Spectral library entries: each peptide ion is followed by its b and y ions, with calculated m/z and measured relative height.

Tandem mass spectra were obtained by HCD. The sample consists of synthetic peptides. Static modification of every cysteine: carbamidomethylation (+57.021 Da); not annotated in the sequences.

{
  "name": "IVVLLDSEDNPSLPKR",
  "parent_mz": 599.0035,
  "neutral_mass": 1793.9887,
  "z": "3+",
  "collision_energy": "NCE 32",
  "productMz": [175.119, 213.160, 303.214, 312.228, 349.221, 400.267, 406.243, 425.312, 463.756, 513.351, 528.278, 571.794, 600.383, 629.307, 685.849, 697.436, 742.391, 791.925, 811.478, 841.460, 926.505, 1055.548, 1142.580, 1257.607, 1370.691],
  "height": [12, 100, 3, 35, 6, 52, 6, 9, 3, 7, 4, 19, 8, 30, 51, 54, 26, 35, 19, 7, 17, 7, 10, 19, 8],
  "annotation": ["y1", "b2", "y2", "b3", "y6++", "y3", "y7++", "b4", "y8++", "y4", "y9++", "y10++", "y5", "y11++", "y12++", "y6", "y13++", "y14++", "y7", "y15++", "y8", "y9", "y10", "y11", "y12"]
}

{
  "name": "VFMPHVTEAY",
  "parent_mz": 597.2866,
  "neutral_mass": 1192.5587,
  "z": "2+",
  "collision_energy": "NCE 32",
  "productMz": [182.081, 247.144, 253.118, 360.172, 378.185, 382.161, 471.231, 475.237, 483.209, 582.277, 612.296, 711.365, 719.336, 812.412, 816.389, 941.455, 947.429, 1012.492, 1094.498],
  "height": [100, 68, 25, 1, 3, 1, 1, 1, 2, 2, 24, 19, 27, 7, 42, 21, 27, 17, 10],
  "annotation": ["y1", "b2", "y2", "y6++", "b3", "y3", "b8++", "b4", "y4", "y5", "b5", "b6", "y6", "b7", "y7", "b8", "y8", "b9", "y9"]
}

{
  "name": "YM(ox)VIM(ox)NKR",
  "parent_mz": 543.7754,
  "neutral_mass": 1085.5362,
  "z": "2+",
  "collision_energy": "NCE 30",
  "productMz": [175.119, 311.106, 388.726, 410.174, 417.257, 462.244, 564.292, 670.294, 677.376, 776.445],
  "height": [49, 59, 7, 26, 9, 37, 33, 7, 45, 100],
  "annotation": ["y1", "b2", "y6++", "b3", "y3", "y7++", "y4", "b5", "y5", "y6"]
}

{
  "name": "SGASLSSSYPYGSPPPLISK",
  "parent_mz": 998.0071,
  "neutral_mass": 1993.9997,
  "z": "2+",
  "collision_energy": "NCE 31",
  "productMz": [145.061, 147.113, 216.098, 234.145, 303.130, 347.229, 416.214, 460.313, 503.246, 557.366, 578.324, 590.278, 654.419, 677.310, 751.471, 790.404, 838.503, 840.373, 895.525, 1058.588, 1155.641, 1244.543, 1318.704, 1405.736, 1492.768, 1579.800],
  "height": [3, 4, 8, 17, 11, 6, 9, 2, 7, 10, 2, 3, 34, 3, 100, 6, 7, 3, 12, 12, 66, 2, 9, 7, 6, 9],
  "annotation": ["b2", "y1", "b3", "y2", "b4", "y3", "b5", "y4", "b6", "y5", "y11++", "b7", "y6", "b8", "y7", "y15++", "y8", "b9", "y9", "y10", "y11", "b13", "y12", "y13", "y14", "y15"]
}

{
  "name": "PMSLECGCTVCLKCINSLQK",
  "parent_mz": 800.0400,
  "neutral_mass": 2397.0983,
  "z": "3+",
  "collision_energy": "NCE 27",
  "productMz": [147.113, 229.101, 275.171, 316.133, 429.217, 558.259, 632.331, 840.915, 920.930, 985.452, 990.540, 1041.994, 1085.510, 1151.030, 1263.655],
  "height": [20, 41, 16, 24, 13, 10, 12, 21, 40, 42, 10, 16, 100, 22, 11],
  "annotation": ["y1", "b2", "y2", "b3", "b4", "b5", "y10++", "y14++", "y15++", "y16++", "y8", "y17++", "y18++", "y19++", "y10"]
}

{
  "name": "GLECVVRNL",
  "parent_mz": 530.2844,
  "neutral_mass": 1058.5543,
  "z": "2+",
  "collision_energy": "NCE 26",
  "productMz": [132.102, 171.113, 300.155, 402.246, 445.232, 501.314, 600.383, 760.413, 814.424, 889.456, 928.467],
  "height": [100, 56, 30, 37, 17, 54, 32, 62, 25, 71, 47],
  "annotation": ["y1", "b2", "b3", "y3", "y7++", "y4", "y5", "y6", "b7", "y7", "b8"]
}